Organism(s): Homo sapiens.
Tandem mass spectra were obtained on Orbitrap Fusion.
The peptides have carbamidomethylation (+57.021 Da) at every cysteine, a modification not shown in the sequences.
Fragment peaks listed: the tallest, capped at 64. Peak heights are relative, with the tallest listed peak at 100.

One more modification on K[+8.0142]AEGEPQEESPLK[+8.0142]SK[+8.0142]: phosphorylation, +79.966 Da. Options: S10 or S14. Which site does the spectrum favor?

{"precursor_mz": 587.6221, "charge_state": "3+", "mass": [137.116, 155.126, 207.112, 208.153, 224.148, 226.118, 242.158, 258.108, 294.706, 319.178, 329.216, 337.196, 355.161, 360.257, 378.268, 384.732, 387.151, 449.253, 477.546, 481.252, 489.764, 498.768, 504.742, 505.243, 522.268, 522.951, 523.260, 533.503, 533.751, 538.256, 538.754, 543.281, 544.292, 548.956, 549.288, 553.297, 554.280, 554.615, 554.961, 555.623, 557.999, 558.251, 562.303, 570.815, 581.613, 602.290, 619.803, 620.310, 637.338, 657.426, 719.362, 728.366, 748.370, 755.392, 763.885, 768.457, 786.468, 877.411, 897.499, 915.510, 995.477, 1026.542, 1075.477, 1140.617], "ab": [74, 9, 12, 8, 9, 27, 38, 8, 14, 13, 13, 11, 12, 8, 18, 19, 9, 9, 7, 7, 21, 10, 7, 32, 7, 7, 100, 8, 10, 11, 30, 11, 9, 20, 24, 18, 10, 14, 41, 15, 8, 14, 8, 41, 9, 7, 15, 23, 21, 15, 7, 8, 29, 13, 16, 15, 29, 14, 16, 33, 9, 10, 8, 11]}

A fit to y2 at 242.158, y5^2 at 294.706 and y3 at 378.268 is obtained with S10 and not with S14. The residue carrying it is S10: K[+8.0142]AEGEPQEES[+79.9663]PLK[+8.0142]SK[+8.0142].

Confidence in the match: firm
Peak identities: 137.12: y1-H2O; 155.13: y1; 208.15: b2; 224.15: y2-H2O; 226.12: int(PQ); 242.16: y2; 258.11: int(QE); 294.71: y5^2; 329.22: y6-H3PO4^2; 337.20: b3; 355.16: int(EPQ); 360.26: y3-H2O; 378.27: y3; 387.15: int(QEE); 523.26: b5; 554.96: parent-H3PO4^3; 570.82: y10-H3PO4^2; 581.61: parent-H2O^3; 619.80: y10^2; 620.31: b6; 657.43: y6-H3PO4; 728.37: y13-H3PO4^2; 748.37: b7; 763.89: y14-H3PO4^2; 786.47: y7-H3PO4; 877.41: b8; 915.51: y8-H3PO4; 995.48: y8-H2O; 1075.48: b10-H3PO4; 1140.62: y10-H3PO4